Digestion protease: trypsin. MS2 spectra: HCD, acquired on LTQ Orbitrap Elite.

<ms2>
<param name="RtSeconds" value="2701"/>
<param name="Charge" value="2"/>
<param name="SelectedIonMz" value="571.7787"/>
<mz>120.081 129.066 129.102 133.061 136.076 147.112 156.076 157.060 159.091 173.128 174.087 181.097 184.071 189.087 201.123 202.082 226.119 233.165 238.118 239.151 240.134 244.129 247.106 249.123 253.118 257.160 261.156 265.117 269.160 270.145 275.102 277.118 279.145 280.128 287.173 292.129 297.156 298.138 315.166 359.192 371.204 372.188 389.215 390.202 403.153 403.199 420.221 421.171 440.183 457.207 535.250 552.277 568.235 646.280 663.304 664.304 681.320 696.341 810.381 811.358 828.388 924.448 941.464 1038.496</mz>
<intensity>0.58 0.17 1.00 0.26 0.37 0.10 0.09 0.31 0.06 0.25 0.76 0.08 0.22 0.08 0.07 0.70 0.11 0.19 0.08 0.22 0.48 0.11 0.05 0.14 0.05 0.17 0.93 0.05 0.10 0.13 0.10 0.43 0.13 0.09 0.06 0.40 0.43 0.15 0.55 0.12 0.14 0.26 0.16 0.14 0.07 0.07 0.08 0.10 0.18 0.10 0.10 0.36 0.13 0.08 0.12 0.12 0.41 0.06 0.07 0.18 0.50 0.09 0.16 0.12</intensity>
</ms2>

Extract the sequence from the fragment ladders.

Converting the precursor at m/z 571.7787 (2+) to neutral mass gives 1141.543 Da.

With water plus a proton (19.018) as the starting point, the y ladder from the C-terminus reads:
y1 133.061: +114.043 = N
y2 261.156: +128.095 = K
y3 389.215: +128.059 = Q
y4 552.277: +163.062 = Y
y5 681.320: +129.043 = E
y6 828.388: +147.068 = F
y7 941.464: +113.076 = L/I
From: last y ion; to: whole peptide (MH+); difference: 201.09 = a mass that would fit N + S

b ladder as read from the N-terminus, with a proton (1.007) as the base:
b2 202.082: +201.075 = a mass that would fit N + S
b3 315.166: +113.084 = L/I

Putting the steps together: <201.075>LFEYQKN. This is not a full sequence. Each L may be isoleucine.

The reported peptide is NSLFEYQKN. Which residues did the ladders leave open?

201.075 = NS (calculated 201.075)
Calculated mass 1141.540 Da; observed 1141.543 Da.

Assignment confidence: confident
Marked peaks: y1 (133.061); y2 (261.156); y3 (389.215); y4 (552.277); y5 (681.320); y6 (828.388); y7 (941.464); b2 (202.082); b3 (315.166); y2-NH3 (244.129); y3-H2O (371.204); y3-NH3 (372.188); y4-NH3 (535.250); y5-H2O (663.304); y6-H2O (810.381); y6-NH3 (811.358); y7-NH3 (924.448); b2-H2O (184.071); b3-H2O (297.156); b3-NH3 (298.138); a2 (174.087); a3 (287.173); internal-SL-CO (173.128); internal-SL (201.123); internal-FE-CO (249.123); internal-QK (257.160); internal-FE (277.118); internal-YQ (292.129); internal-LFE (390.202); internal-YQK (420.221); internal-EYQ (421.171); internal-FEY (440.183); imm(F) (120.081); imm(Y) (136.076)